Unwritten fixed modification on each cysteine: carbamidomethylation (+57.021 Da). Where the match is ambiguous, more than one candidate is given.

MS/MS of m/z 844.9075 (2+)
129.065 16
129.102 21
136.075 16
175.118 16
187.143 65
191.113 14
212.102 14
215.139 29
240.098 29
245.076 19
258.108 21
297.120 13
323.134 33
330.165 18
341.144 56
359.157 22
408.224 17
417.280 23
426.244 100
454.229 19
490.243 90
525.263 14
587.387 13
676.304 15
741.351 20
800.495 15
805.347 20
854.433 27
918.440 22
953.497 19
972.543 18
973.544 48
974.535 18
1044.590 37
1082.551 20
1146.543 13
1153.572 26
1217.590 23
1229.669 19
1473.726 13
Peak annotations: 175.118 (y1), 490.243 (y4), 676.304 (y6), 805.347 (y7), 918.440 (y8), 1146.543 (y10), 1217.590 (y11), 258.108 (b2), 359.157 (b3), 426.244 (y4-CH4SO), 741.351 (y7-CH4SO), 854.433 (y8-CH4SO), 953.497 (y9-CH4SO), 1082.551 (y10-CH4SO), 240.098 (b2-H2O), 341.144 (b3-H2O), 454.229 (b4-H2O), 525.263 (b5-H2O)
ID: EQTIAEVLEADPAM[+15.9949]R
Confidence: 0.90
Also possible: none found
Share of listed intensity explained: 52% | Bonds covered: 9 of 14 | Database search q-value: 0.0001 | Species: Phaeocystis antarctica | Residues the ladder does not order: E1-Q2, E6-V7, A10-D11, P12-M14

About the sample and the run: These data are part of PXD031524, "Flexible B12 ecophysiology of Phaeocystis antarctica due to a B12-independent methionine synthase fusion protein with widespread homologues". The sample comes from Phaeocystis antarctica. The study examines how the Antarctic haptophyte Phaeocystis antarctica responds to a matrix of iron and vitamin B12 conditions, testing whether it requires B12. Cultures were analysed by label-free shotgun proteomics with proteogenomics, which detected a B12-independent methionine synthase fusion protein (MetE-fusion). Protein cleavage by trypsin. Analysis was carried out on Q Exactive.